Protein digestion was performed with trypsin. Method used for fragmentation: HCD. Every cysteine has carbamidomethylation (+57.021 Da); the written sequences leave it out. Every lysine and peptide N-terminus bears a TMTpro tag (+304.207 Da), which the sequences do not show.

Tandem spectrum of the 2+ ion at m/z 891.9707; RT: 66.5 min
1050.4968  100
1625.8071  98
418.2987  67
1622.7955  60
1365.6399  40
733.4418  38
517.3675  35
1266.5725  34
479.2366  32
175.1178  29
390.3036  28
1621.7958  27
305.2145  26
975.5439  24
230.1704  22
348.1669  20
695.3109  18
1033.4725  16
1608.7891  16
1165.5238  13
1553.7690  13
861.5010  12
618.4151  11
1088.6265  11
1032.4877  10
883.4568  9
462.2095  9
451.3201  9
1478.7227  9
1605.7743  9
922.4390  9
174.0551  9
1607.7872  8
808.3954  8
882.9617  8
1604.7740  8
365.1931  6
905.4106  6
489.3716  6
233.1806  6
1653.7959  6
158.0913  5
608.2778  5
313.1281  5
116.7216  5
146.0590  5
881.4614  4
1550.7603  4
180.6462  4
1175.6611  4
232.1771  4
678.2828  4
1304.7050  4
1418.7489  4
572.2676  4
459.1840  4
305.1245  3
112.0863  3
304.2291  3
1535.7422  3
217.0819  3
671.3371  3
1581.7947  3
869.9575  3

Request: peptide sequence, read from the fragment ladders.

For precursor m/z 891.9707 and charge 2+: neutral mass 1781.927 Da.

y ladder from the C-terminus, baseline water + proton = 19.018:
y1 175.1178: +156.1000 = R
y2 365.1931: +190.0753 = W(+3.99)
y3 479.2366: +114.0435 = N
y4 608.2778: +129.0412 = E
y5 695.3109: +87.0331 = S
y6 808.3954: +113.0845 = L/I
y7 922.4390: +114.0436 = N
y8 1050.4968: +128.0578 = Q
y9 1165.5238: +115.0270 = D
y10 1266.5725: +101.0487 = T
y11 1365.6399: +99.0674 = V
Remaining mass between the last y ion and MH+: 417.29 = L/I with the terminal +304.21

In the b series, reading runs from the N-terminus and begins at a proton (1.007):
b1 418.2987: +417.2914 = L/I with the terminal +304.21
b2 517.3675: +99.0688 = V
b3 618.4151: +101.0476 = T
b4 733.4418: +115.0267 = D
b5 861.5010: +128.0592 = Q
b6 975.5439: +114.0429 = N
b7 1088.6265: +113.0826 = L/I
b8 1175.6611: +87.0346 = S
b9 1304.7050: +129.0439 = E
b10 1418.7489: +114.0439 = N
Difference between MH+ less water and the last b ion: 346.17 = unidentified residues

Peptide match LVTDQNISENW(kyn)R; calc. mass 1781.923 Da. The mass differences alone cannot distinguish L from I.

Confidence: 90%
Assigned peaks:
112.0863 immonium R-NH3
158.0913 y1-NH3
175.1178 y1
217.0819 TD internal
305.1245 NW(kyn) internal
305.2145 cleaved tag
348.1669 y2-NH3
365.1931 y2
390.3036 a1
418.2987 b1
459.1840 TDQN internal
462.2095 y3-NH3
479.2366 y3
489.3716 a2
517.3675 b2
608.2778 y4
618.4151 b3
678.2828 y5-NH3
695.3109 y5
733.4418 b4
808.3954 y6
861.5010 b5
882.9617 precursor-H2O++
883.4568 precursor-NH3++
905.4106 y7-NH3
922.4390 y7
975.5439 b6
1032.4877 y8-H2O
1033.4725 y8-NH3
1050.4968 y8
1088.6265 b7
1165.5238 y9
1175.6611 b8
1266.5725 y10
1304.7050 b9
1365.6399 y11
1418.7489 b10